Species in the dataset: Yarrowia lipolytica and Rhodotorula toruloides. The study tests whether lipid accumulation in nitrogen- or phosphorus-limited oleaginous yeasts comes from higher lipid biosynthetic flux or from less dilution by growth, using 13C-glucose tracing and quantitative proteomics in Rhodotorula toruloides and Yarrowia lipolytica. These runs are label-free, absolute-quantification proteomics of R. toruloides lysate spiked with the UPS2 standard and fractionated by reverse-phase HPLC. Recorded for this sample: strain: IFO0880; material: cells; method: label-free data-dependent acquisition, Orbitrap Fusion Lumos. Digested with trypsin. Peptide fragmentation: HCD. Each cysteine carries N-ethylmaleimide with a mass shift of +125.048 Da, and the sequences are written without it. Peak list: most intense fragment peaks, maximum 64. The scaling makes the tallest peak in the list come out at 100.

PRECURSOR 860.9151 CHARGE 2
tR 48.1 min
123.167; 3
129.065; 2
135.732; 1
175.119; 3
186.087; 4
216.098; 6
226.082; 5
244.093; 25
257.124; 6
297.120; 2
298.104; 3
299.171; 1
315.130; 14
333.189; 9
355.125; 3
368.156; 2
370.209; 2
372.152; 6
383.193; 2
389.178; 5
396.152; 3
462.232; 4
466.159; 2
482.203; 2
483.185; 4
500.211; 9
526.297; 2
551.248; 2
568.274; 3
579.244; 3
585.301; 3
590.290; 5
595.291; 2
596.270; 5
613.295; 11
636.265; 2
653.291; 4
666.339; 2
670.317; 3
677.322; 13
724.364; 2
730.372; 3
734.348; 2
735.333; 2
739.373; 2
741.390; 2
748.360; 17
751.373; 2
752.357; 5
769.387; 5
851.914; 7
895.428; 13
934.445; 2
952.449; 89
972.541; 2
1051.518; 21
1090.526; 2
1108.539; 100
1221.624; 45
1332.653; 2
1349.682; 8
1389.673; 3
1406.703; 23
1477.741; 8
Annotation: {"175.119": "y1", "333.189": "y3", "462.232": "y4", "590.290": "y5", "677.322": "y6", "748.360": "y7", "895.428": "y8", "952.449": "y9", "1051.518": "y10", "1108.539": "y11", "1221.624": "y12", "1349.682": "y13", "1406.703": "y14", "1477.741": "y15", "739.373": "y15^2", "244.093": "b2", "315.130": "b3", "372.152": "b4", "500.211": "b5", "613.295": "b6", "670.317": "b7", "769.387": "b8", "934.445": "y9-H2O", "1090.526": "y11-H2O", "1332.653": "y13-NH3", "666.339": "y13-H2O^2", "1389.673": "y14-NH3", "730.372": "y15-H2O^2", "226.082": "b2-H2O", "297.120": "b3-H2O", "298.104": "b3-NH3", "355.125": "b4-NH3", "482.203": "b5-H2O", "483.185": "b5-NH3", "596.270": "b6-NH3", "653.291": "b7-NH3", "751.373": "b8-H2O", "752.357": "b8-NH3", "216.098": "a2", "585.301": "a6", "741.390": "a8", "851.914": "parent-H2O^2", "129.065": "int AG", "186.087": "int GQ", "257.124": "int AGQ", "299.171": "int GQL", "370.209": "int AGQL"}
Likeliest peptide: NEAGQLGVGFASQEGTR (0.99)
Elemental formula: C71H113N23O27 | Calculated mass: 1719.8176 Da | Share of listed intensity explained: 93% | Backbone bonds with an ion: 14 of 16 | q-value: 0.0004 | Measured neutral mass: 1719.816 Da